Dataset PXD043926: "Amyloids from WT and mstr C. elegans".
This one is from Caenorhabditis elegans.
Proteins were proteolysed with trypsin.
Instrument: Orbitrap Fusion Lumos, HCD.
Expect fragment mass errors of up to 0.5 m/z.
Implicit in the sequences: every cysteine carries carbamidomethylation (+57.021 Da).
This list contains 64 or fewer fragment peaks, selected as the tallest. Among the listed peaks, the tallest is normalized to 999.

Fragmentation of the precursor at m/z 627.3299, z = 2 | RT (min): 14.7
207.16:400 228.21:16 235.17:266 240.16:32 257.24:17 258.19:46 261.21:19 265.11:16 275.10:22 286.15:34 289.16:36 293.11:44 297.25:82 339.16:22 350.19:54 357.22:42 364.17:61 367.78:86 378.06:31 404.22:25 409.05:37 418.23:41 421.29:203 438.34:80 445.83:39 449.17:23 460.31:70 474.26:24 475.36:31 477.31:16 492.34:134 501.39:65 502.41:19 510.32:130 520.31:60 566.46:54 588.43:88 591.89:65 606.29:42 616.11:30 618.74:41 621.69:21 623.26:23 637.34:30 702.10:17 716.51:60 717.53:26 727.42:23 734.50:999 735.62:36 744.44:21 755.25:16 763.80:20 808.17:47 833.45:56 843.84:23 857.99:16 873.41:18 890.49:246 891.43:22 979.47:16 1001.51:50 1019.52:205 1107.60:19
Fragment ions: 207.16 = a2 | 235.17 = b2 | 258.19 = y2-17 | 275.10 = y2 | 364.17 = b3 | 367.78 = y6^2 | 421.29 = b4 | 438.34 = y3 | 445.83 = y8^2 | 492.34 = a5 | 510.32 = y9^2 | 520.31 = b5 | 566.46 = y4 | 591.89 = y10^2 | 637.34 = y5 | 716.51 = y6-18 | 734.50 = y6 | 735.62 = y6 13C | 833.45 = y7 | 890.49 = y8 | 891.43 = y8 13C | 1001.51 = y9-18 | 1019.52 = y9 | 1107.60 = b10
Match: AYEGVPAKYQK 99%
Mods: none
Formula: C58H88N14O17
Precursor mass error: +0.0 ppm
Explained intensity: 72%
Observed mass: 1252.645 Da
Stretches of unproven order: none